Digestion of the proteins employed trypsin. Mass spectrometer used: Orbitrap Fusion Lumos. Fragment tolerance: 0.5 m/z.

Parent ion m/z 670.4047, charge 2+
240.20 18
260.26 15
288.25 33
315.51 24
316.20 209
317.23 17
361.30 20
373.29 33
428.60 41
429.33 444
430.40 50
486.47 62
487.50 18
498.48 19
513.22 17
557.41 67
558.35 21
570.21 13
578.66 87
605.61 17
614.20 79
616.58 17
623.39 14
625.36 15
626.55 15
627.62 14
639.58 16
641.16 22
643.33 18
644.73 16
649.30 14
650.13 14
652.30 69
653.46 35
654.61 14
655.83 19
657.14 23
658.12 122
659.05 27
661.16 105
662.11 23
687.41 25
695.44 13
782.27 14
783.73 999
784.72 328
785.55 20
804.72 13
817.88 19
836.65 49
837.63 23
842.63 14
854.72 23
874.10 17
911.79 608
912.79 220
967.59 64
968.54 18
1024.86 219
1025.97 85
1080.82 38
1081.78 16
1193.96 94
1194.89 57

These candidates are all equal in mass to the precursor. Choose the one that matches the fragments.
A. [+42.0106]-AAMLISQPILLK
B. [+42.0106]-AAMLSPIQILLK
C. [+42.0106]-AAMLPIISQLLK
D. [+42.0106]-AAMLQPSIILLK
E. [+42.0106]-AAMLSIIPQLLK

Selected: D, [+42.0106]-AAMLQPSIILLK. b and y ions that find a matching peak: 14 for A, 14 for B, 13 for C, 17 for D and 12 for E.

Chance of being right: 99%
Fragment matches: 783.73 [y7], 911.79 [y8], 429.33 [b4], 784.72 [y7 13C], 912.79 [y8 13C], 1024.86 [y9], 316.20 [b3], 661.16 [precursor-H2O^2+], 1193.96 [b11], 578.66 [y10^2+], 1025.97 [y9 13C], 614.20 [y11^2+], 557.41 [b5], 967.59 [b9], 486.47 [y4], 1194.89 [b11 13C], 430.40 [b4 13C], 836.65 [b8-H2O], 1080.82 [b10], 288.25 [a3], 373.29 [y3], 854.72 [b8], 558.35 [b5 13C], 487.50 [y4 13C], 968.54 [b9 13C], 1081.78 [b10 13C]